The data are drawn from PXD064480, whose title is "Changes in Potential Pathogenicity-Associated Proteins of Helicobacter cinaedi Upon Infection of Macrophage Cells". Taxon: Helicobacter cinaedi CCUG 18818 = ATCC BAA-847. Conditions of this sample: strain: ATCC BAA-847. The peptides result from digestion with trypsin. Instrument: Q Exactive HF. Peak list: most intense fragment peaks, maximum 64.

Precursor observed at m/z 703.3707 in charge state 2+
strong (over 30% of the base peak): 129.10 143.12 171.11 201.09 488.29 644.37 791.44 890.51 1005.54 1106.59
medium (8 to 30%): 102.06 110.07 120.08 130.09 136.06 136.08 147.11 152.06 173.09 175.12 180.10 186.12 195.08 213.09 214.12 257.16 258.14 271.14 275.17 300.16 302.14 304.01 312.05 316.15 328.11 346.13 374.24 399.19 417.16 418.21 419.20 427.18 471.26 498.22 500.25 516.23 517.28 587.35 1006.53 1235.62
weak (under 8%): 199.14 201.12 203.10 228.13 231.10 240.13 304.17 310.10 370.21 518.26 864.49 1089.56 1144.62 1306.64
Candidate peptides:
* VAETDVFGVNVQK [confident]
Modifications: none | Calculated mass: 1404.7249 Da | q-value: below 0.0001 | Protein match: Basal-body rod modification protein FlgD (flgD, A0AAI8MNT3) | Protein's organism: Helicobacter cinaedi | Observed mass: 1404.727 Da
Identified fragments: 147.11 -> y1 +K, 275.17 -> y2 +Q, 374.24 -> y3 +V, 488.29 -> y4 +N, 587.35 -> y5 +V, 644.37 -> y6 +G, 791.44 -> y7 +F, 890.51 -> y8 +V, 1005.54 -> y9 +D, 1106.59 -> y10 +T, 1235.62 -> y11 +E, 1306.64 -> y12 +A, 171.11 -> b2 +VA, 300.16 -> b3 +E, 516.23 -> b5 +TD, 129.10 -> y1-H2O, 130.09 -> y1-NH3, 257.16 -> y2-H2O, 258.14 -> y2-NH3, 471.26 -> y4-NH3, 1089.56 -> y10-NH3, 498.22 -> b5-H2O, 143.12 -> a2, 173.09 -> int. AE-CO, 186.12 -> int. VN-CO, 201.09 -> int. AE, 203.10 -> int. ET-CO, 213.09 -> int. ET-H2O, 214.12 -> int. VN, 228.13 -> int. VQ, 231.10 -> int. ET, 271.14 -> int. GVN, 302.14 -> int. AET, 304.17 -> int. VFG, 316.15 -> int. TDV, 328.11 -> int. ETD-H2O, 346.13 -> int. ETD, 370.21 -> int. GVNV, 417.16 -> int. AETD, 418.21 -> int. FGVN, 102.06 -> E immonium, 120.08 -> F immonium